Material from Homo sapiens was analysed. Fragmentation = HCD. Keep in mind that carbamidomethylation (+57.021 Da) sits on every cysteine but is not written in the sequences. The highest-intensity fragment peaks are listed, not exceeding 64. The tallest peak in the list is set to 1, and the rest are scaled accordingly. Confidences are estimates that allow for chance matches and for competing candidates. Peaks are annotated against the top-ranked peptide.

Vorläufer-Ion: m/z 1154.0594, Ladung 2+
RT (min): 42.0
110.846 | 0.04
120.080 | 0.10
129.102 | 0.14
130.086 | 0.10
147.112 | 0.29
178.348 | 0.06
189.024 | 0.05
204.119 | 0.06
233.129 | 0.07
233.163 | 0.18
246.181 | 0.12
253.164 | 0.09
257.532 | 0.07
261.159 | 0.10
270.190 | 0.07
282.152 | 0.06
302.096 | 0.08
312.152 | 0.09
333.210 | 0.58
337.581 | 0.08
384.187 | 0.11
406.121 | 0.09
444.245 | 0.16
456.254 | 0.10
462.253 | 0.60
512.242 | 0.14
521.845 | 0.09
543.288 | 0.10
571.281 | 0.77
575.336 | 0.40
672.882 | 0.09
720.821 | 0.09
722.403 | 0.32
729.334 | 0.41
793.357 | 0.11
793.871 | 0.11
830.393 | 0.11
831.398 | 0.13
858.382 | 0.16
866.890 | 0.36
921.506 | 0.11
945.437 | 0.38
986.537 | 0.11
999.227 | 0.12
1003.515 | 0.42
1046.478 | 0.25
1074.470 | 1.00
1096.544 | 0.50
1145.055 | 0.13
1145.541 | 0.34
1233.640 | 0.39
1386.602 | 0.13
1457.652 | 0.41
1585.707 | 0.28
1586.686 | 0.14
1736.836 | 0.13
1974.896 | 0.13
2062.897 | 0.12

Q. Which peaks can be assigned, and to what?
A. Imm-F at 120.080; y1-H2O at 129.102; y1-NH3 at 130.086; y1 at 147.112; internal FL-CO at 233.163; y2 at 246.181; internal FL at 261.159; internal LR at 270.190; b3 at 302.096; y3 at 333.210; internal PTNA at 384.187; y4-H2O at 444.245; internal GELR at 456.254; y4 at 462.253; internal PTNAQ at 512.242; a5 at 543.288; b5 at 571.281; y5 at 575.336; b13-NH3 2+ at 720.821; y6 at 722.403; b13 2+ at 729.334; b14 2+ at 793.357; b7 at 831.398; b15-NH3 2+ at 858.382; b15 2+ at 866.890; y8 at 921.506; b8 at 945.437; y17 2+ at 1003.515; a9 at 1046.478; b9 at 1074.470; y19 2+ at 1096.544; parent-H2O 2+ at 1145.055; parent-NH3 2+ at 1145.541; y11 at 1233.640; b12 at 1386.602; b13 at 1457.652; b14 at 1585.707; y15 at 1736.836; b17 at 1974.896

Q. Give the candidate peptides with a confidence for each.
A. DGELRPYNEPTNAQFLESVK
Confidence in the match: firm

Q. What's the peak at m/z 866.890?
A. Ion b15 2+ is the peak at m/z 866.890: the first 15 residues (DGELRPYNEPTNAQF), charge 2+.